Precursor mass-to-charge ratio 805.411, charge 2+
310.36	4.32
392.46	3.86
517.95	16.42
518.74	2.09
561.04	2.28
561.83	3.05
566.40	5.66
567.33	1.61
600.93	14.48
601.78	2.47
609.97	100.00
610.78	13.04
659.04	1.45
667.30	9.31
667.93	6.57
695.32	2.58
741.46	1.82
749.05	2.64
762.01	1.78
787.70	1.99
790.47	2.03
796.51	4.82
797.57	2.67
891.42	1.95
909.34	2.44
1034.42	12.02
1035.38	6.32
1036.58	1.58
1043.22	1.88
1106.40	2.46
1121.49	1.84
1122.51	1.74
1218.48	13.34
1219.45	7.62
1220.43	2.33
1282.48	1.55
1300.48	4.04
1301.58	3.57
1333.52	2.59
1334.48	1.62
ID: LYDPSPEIQKEYK
ID confidence: 0.99
Modifications: none
Molecular formula: C74H112N16O24
Calculated mass: 1608.8035 Da
Bonds covered: 6 of 12
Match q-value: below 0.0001
Protein: ATP synthase-coupling factor 6, mitochondrial (BEMITA_LOCUS10584, A0A9P0AHL8)
Order not shown by the fragments: P4-S5, P6-I8, Q9-E11, Y12-K13
Peak assignments: y8(2+) at 517.95, y10-H2O(2+) at 600.93, y10(2+) at 609.97, y11(2+) at 667.30, y5 at 695.32, y12(2+) at 749.05, y6-H2O at 790.47, precursor-H2O(2+) at 796.51, y8 at 1034.42, y8 isotope at 1035.38, y10 at 1218.48, y10 isotope at 1219.45, b11-H2O at 1282.48, b11 at 1300.48, b11 isotope at 1301.58, y11 at 1333.52, y11 isotope at 1334.48

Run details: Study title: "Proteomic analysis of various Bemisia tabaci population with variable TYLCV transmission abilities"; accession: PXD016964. Sample from Bemisia tabaci. Sample conditions: material: whole adult insects; medium: cotton seedlings. Peptides were produced with trypsin as the protease. MS used: LTQ Orbitrap Velos. Low-resolution MS/MS; allow 0.5 m/z on fragment masses.